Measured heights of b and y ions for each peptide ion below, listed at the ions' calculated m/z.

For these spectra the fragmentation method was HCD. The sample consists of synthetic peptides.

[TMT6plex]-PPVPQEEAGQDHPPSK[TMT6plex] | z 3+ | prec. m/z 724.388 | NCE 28
280.68 40 "y3(2+)"
329.21 639 "y4(2+)"
376.28 30 "y1"
397.74 250 "y5(2+)"
455.25 40 "y6(2+)"
463.31 20 "y2"
519.28 20 "y7(2+)"
523.34 270 "b3"
547.79 50 "y8(2+)"
560.36 270 "y3"
583.31 140 "y9(2+)"
647.83 40 "y10(2+)"
657.41 999 "y4"
748.46 30 "b5"
757.88 539 "b12(2+)"
794.47 40 "y5"
806.40 50 "b13(2+)"
824.91 130 "y13(2+)"
877.50 40 "b6"
922.97 50 "y15(2+)"
1006.54 60 "b7"
1077.58 30 "b8"
1134.60 10 "b9"
1262.66 20 "b10"
1377.68 90 "b11"
1514.74 30 "b12"

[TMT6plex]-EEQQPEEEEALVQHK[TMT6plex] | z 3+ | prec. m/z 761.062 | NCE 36
257.17 150 "y2(2+)"
359.21 50 "b1"
370.73 60 "y4(2+)"
376.28 370 "y1"
427.28 40 "y5(2+)"
462.80 20 "y6(2+)"
488.26 90 "b2"
513.33 440 "y2"
527.32 10 "y7(2+)"
616.31 190 "b3"
641.39 300 "y3"
740.46 250 "y4"
744.37 999 "b4"
769.41 40 "y11(2+)"
853.55 110 "y5"
924.58 70 "y6"
970.47 170 "b6"
1099.51 130 "b7"
1182.67 20 "y8"
1228.55 60 "b8"
1311.71 10 "y9"
1357.60 70 "b9"
1428.63 140 "b10"
1537.81 20 "y11"
1541.72 50 "b11"

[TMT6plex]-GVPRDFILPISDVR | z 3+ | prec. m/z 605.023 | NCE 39
175.12 240 "y1"
274.19 999 "y2"
287.19 20 "b1"
320.21 70 "b4(2+)"
343.70 50 "y6(2+)"
377.72 210 "b5(2+)"
386.26 110 "b2"
451.26 60 "b6(2+)"
476.25 50 "y4"
507.80 140 "b7(2+)"
564.34 280 "b8(2+)"
589.33 40 "y5"
612.87 110 "b9(2+)"
669.41 60 "b10(2+)"
686.38 270 "y6"
712.93 50 "b11(2+)"
714.40 20 "y12(2+)"
754.44 20 "b5"
770.44 539 "b12(2+)"
799.47 80 "y7"
819.97 20 "b13(2+)"
912.55 20 "y8"
1014.59 20 "b7"
1059.62 30 "y9"
1127.68 40 "b8"

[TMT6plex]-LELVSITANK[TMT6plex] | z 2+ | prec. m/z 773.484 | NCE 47
343.25 410 "b1"
376.28 200 "y1"
472.30 999 "b2"
490.32 120 "y2"
561.36 80 "y3"
585.38 390 "b3"
662.40 80 "y4"
684.45 160 "b4"
771.48 130 "b5"
775.49 20 "y5"
862.52 40 "y6"
884.57 10 "b6"
985.61 10 "b7"

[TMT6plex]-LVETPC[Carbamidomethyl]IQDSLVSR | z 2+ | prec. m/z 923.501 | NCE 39
175.12 310 "y1"
262.15 90 "y2"
343.25 999 "b1"
361.22 50 "y3"
442.32 350 "b2"
474.30 50 "y4"
561.34 899 "y5"
571.37 519 "b3"
672.41 370 "b4"
676.36 70 "y6"
804.42 50 "y7"
917.51 50 "y8"
929.50 160 "b6"
1042.58 50 "b7"
1077.54 20 "y9"
1170.64 20 "b8"
1174.59 210 "y10"
1275.64 90 "y11"
1285.67 40 "b9"
1404.68 70 "y12"
1503.75 80 "y13"

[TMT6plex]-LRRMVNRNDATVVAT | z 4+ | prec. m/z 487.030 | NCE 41
120.07 949 "y1"
191.10 220 "y2"
250.18 10 "b2(2+)"
328.23 30 "b3(2+)"
343.25 20 "b1"
385.91 30 "b7(3+)"
423.92 80 "b8(3+)"
443.29 10 "b5(2+)"
462.26 999 "b9(3+)"
485.94 240 "b10(3+)"
490.29 30 "y5"
499.36 40 "b2"
519.63 579 "b11(3+)"
552.65 360 "b12(3+)"
561.32 10 "y6"
578.36 30 "b7(2+)"
585.67 70 "b13(3+)"
635.38 40 "b8(2+)"
692.89 90 "b9(2+)"
728.41 50 "b10(2+)"
778.94 80 "b11(2+)"
828.47 60 "b12(2+)"

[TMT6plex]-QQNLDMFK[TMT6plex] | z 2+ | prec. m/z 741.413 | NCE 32
358.23 529 "b1"
376.28 568 "y1"
486.29 274 "b2"
523.34 255 "y2"
600.33 294 "b3"
654.38 862 "y3"
713.41 196 "b4"
769.41 333 "y4"
828.44 999 "b5"
882.50 215 "y5"
959.48 196 "b6"
996.54 196 "y6"
1106.55 313 "b7"
1124.60 392 "y7"

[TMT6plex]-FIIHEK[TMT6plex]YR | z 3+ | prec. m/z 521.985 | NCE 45
175.12 999 "y1"
338.18 60 "y2"
348.22 40 "y3(2+)"
370.74 40 "b4(2+)"
377.24 509 "b1"
412.75 20 "y4(2+)"
435.26 20 "b5(2+)"
481.27 70 "y5(2+)"
490.32 480 "b2"
537.82 70 "y6(2+)"
594.36 50 "y7(2+)"
603.41 390 "b3"
695.42 50 "b7(2+)"
740.47 60 "b4"
824.48 60 "y4"
869.51 50 "b5"
961.54 110 "y5"
1074.63 60 "y6"
1187.71 30 "y7"

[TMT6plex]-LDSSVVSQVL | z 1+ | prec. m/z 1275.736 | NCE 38
231.17 10 "y2"
343.25 220 "b1"
458.28 629 "b2"
545.31 280 "b3"
632.35 999 "b4"
731.41 769 "b5"
830.48 390 "b6"
917.51 180 "b7"
1045.57 120 "b8"
1144.64 30 "b9"

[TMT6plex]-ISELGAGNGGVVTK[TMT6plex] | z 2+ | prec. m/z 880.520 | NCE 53
343.25 999 "b1"
376.28 360 "y1"
430.29 829 "b2"
477.32 260 "y2"
559.33 799 "b3"
576.39 80 "y3"
672.41 170 "b4"
729.43 240 "b5"
800.47 60 "b6"
857.49 40 "b7"
971.54 40 "b8"
1028.56 30 "b9"

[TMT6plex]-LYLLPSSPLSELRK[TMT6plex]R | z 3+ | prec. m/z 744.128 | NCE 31
175.12 415 "y1"
343.25 661 "b1"
344.74 13 "y3(2+)"
401.28 402 "y4(2+)"
465.81 13 "y5(2+)"
506.32 415 "b2"
509.32 13 "y6(2+)"
532.38 52 "y2"
614.39 104 "y8(2+)"
619.40 441 "b3"
657.91 52 "y9(2+)"
701.42 65 "y10(2+)"
732.49 584 "b4"
749.95 999 "y11(2+)"
801.56 26 "y4"
806.49 324 "y12(2+)"
850.00 26 "b13(2+)"
863.03 234 "y13(2+)"
944.56 519 "y14(2+)"
1003.60 39 "b7"
1017.64 26 "y6"
1028.63 156 "b14(2+)"
1429.81 26 "b11"

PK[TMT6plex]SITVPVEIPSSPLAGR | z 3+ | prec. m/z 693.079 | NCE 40
175.12 370 "y1"
228.16 50 "b2(2+)"
232.14 30 "y2"
257.16 10 "y5(2+)"
271.68 170 "b3(2+)"
303.18 50 "y3"
328.22 30 "b4(2+)"
378.74 50 "b5(2+)"
392.72 20 "y8(2+)"
416.26 30 "y4"
428.28 20 "b6(2+)"
455.32 140 "b2"
476.81 40 "b7(2+)"
513.31 140 "y5"
542.35 230 "b3"
600.35 100 "y6"
655.43 160 "b4"
687.38 140 "y7"
756.48 250 "b5"
784.43 999 "y8"
855.55 230 "b6"
897.52 190 "y9"
1026.56 150 "y10"
1125.63 60 "y11"
1180.71 40 "b9"
1222.68 300 "y12"
1422.80 20 "y14"

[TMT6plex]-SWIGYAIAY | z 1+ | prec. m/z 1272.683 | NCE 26
317.20 50 "b1"
503.28 150 "b2"
616.37 360 "b3"
673.39 170 "b4"
770.41 10 "y7"
836.45 450 "b5"
907.49 839 "b6"
956.49 30 "y8"
1020.57 999 "b7"
1091.61 699 "b8"